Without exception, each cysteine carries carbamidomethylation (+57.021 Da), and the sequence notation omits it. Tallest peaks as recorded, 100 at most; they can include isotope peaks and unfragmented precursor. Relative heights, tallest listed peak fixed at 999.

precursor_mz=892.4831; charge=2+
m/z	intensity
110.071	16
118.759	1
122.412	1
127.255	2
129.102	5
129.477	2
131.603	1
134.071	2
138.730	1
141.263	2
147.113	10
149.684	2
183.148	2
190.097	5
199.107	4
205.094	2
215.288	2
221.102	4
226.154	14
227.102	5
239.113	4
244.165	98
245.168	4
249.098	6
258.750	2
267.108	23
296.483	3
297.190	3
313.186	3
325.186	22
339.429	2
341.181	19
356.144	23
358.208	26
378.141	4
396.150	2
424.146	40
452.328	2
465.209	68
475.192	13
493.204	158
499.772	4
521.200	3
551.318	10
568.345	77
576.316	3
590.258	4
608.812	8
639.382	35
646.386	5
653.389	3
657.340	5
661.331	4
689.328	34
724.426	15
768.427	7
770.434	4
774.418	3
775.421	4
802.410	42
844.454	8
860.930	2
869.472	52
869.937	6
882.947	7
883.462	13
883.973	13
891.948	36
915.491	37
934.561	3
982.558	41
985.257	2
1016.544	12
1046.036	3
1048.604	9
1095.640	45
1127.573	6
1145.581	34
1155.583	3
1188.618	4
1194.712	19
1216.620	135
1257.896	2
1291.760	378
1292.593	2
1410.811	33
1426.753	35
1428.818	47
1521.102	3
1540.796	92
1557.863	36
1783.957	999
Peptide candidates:
1) PEEHPVLLTEAPLNPK, almost certain
Elemental formula: C81H130N20O25 | Precursor error: +0.0 ppm | Intensity explained: 93% | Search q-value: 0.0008 | Neutral mass: 1782.952 Da | Termini: one end was not made by the enzyme | Order taken from the database: P1-E2
Ion assignments: y1 +K 147.113, y2 +P 244.165, y3 +N 358.208, y5 +PL 568.345, y6 +A 639.382, y7 +E 768.427, y8 +T 869.472, y9 +L 982.558, y10 +L 1095.640, y11 +V 1194.712, y12 +P 1291.760, y12 2+ 646.386, y13 +H 1428.818, y14 +E 1557.863, b2 +PE 227.102, b3 +E 356.144, b4 +H 493.204, b5 +P 590.258, b6 +V 689.328, b7 +L 802.410, b8 +L 915.491, b9 +T 1016.544, b10 +E 1145.581, b11 +A 1216.620, b11 2+ 608.812, b12 2+ +P 657.340, b13 +L 1426.753, b14 +N 1540.796, y1-H2O 129.102, y2-H2O 226.154, y3-NH3 341.181, y5-NH3 551.318, y13-H2O 1410.811, y14-H2O 2+ 770.434, b4-H2O 475.192, b9-H2O 2+ 499.772, b10-H2O 1127.573, a2 199.107, a4 465.209, a6 661.331, a7 774.418, a11 1188.618, precursor 1783.957, int(EH-CO) 239.113, int(EH-H2O) 249.098, int(EH) 267.108, int(PLN) 325.186, int(EEH-H2O) 378.141, int(EEH) 396.150, int(PVLLTE) 653.389, imm(H) 110.071, y2 isotope 245.168

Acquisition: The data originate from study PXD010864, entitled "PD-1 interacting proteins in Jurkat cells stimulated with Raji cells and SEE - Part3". The sample was sourced from Homo sapiens. Conditions of this sample: strain: Jurkat T cells with Raji B cells; material: cell lysate; extract: Strep-Tactin affinity purification of PD-1 complexes. Proteins were subjected to digestion with trypsin. Recorded on Orbitrap Fusion Lumos. Fragments with a clear isotope pattern were recalculated as singly charged ions.